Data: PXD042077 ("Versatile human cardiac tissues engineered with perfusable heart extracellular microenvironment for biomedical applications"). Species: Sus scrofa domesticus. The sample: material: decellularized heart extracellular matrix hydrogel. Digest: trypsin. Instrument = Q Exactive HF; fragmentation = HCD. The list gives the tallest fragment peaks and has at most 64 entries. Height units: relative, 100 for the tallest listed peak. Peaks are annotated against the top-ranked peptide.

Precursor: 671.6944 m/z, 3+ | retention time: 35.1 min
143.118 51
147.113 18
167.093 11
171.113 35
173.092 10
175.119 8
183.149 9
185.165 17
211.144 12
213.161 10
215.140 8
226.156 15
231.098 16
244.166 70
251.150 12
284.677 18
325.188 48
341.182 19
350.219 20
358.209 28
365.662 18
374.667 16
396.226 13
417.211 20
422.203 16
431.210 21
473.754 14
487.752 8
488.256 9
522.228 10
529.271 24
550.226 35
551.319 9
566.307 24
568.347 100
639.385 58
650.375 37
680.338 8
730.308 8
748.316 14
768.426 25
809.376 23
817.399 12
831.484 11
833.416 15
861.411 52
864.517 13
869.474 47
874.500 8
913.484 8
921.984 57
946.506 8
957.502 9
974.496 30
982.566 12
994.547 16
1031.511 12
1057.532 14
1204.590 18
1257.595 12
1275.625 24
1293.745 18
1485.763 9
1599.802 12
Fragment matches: {"147.11": "y1", "244.17": "y2", "358.21": "y3", "568.35": "y5", "284.68": "y5^2+", "639.39": "y6", "768.43": "y7", "869.47": "y8", "982.57": "y9", "1293.75": "y12", "921.98": "y16^2+", "957.50": "y17^2+", "171.11": "b2", "1031.51": "b9", "226.16": "y2-H2O", "341.18": "y3-NH3", "551.32": "y5-NH3", "143.12": "a2", "183.15": "int. PL-CO", "211.14": "int. PL", "215.14": "int. TL", "231.10": "int. TE", "325.19": "int. PLN", "396.23": "int. APLN", "522.23": "int. EH[+57.0215]PT", "550.23": "int. PEEH[+57.0215]"}
Candidate: VAPEEH[+57.0215]PTLLTEAPLNPK - 45%
Measured neutral mass: 2012.061 Da